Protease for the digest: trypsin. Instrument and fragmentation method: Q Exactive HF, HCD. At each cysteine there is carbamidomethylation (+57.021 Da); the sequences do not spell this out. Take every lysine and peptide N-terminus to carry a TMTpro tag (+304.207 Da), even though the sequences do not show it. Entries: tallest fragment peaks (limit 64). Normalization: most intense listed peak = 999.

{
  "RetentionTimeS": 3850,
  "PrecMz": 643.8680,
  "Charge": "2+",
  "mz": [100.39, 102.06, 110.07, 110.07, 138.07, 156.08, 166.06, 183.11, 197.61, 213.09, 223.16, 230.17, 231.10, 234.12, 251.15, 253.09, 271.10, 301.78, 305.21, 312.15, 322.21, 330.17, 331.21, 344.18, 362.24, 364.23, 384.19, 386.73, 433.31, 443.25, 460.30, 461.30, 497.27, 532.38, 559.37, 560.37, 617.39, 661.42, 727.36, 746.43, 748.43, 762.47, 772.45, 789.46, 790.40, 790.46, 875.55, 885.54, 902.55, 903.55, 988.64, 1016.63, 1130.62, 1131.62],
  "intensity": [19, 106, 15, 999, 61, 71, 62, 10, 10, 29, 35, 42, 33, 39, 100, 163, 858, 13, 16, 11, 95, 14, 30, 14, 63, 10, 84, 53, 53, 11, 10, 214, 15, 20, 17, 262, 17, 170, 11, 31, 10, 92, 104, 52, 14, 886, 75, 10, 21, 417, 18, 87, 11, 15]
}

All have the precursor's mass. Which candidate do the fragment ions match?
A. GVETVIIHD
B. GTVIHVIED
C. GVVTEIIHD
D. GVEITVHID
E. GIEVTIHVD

Answer C: GVVTEIIHD.

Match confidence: 0.99
Peak assignments: Imm-E at 102.06; Imm-H at 110.07; internal TE-H2O at 213.09; internal IH-CO at 223.16; internal TE at 231.10; internal IH at 251.15; y2-H2O at 253.09; y2 at 271.10; intact tag at 305.21; internal VTE-H2O at 312.15; internal VTE at 330.17; internal TEI at 344.18; b1 at 362.24; internal IIH at 364.23; y3 at 384.19; a2 at 433.31; internal VTEI at 443.25; b2 at 461.30; y4 at 497.27; a3 at 532.38; b3 at 560.37; b4 at 661.42; y6 at 727.36; a5 at 762.47; b5-H2O at 772.45; b5 at 790.46; a6 at 875.55; b6-H2O at 885.54; b6 at 903.55; a7 at 988.64; b7 at 1016.63